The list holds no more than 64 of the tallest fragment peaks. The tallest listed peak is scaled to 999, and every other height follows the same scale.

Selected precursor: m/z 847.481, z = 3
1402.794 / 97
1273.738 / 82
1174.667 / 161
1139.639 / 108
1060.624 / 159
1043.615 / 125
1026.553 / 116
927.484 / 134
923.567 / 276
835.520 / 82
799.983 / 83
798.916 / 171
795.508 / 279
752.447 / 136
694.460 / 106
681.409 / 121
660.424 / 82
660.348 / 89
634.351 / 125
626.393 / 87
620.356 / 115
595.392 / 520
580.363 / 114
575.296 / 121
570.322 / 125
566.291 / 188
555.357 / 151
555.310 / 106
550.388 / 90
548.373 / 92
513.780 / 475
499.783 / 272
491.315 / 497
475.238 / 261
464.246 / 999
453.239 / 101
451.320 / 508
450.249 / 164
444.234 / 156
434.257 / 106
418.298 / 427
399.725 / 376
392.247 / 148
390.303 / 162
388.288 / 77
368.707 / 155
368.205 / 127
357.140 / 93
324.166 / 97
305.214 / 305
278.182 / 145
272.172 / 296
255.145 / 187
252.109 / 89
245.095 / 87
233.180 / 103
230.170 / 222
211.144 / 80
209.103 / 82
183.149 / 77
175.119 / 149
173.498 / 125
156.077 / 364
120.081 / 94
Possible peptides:
#1 (+304.21)-IHAGDEVIQVNHQTVPLIPR 99%
Formula: C107[13C]7H187N31[15N]2O32 | Calculated mass: 2539.4195 Da | Backbone bonds with an ion: 16 of 19
Peak labels: 175.119 y1, 183.149 internal PL-CO, 209.103 internal HA, 211.144 internal PL, 252.109 internal NH, 255.145 y2-NH3, 272.172 y2, 278.182 b2++, 305.214 intact tag, 390.303 a1, 399.725 b5++, 418.298 b1, 464.246 b6++, 513.780 b7++, 555.357 b2, 570.322 b8++, 595.392 y5, 626.393 b3, 634.351 b9++, 694.460 y6, 795.508 y7, 923.567 y8, 927.484 b6, 1026.553 b7, 1060.624 y9, 1139.639 b8, 1174.667 y10, 1273.738 y11

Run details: The origin of the sample is Rattus norvegicus. Conditions of this sample: material: whole brain. Proteins were cut into peptides with trypsin. Instrument: Orbitrap Fusion; fragmentation: HCD.